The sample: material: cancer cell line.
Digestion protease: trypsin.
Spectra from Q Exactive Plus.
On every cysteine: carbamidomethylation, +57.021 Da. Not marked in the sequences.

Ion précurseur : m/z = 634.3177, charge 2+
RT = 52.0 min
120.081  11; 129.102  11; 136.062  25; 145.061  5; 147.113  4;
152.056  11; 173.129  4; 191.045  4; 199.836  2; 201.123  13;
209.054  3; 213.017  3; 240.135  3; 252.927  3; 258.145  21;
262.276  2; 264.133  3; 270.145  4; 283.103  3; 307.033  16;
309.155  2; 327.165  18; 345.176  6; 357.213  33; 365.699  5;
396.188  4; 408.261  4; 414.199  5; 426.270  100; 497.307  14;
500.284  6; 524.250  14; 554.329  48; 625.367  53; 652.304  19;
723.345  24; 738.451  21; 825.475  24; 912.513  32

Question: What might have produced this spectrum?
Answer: SGLSSLAGAPS(ph)LK
Reliability: 99%
Also possible: nothing close

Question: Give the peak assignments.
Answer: y1 at 147.113, y4 at 524.250, y6 at 652.304, y7 at 723.345, b2 at 145.061, b3 at 258.145, b4 at 345.176, y1-H2O at 129.102, y4-H3PO4 at 426.270, y5-H3PO4 at 497.307, y6-H3PO4 at 554.329, y7-H3PO4 at 625.367, y8-H3PO4 at 738.451, y9-H3PO4 at 825.475, y10-H3PO4 at 912.513, b3-H2O at 240.135, b4-H2O at 327.165, b5-H2O at 414.199, LS-CO internal at 173.129, LS internal at 201.123

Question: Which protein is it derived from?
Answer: Centrosomal protein 43 (CEP43, O95684), residues 291 to 303.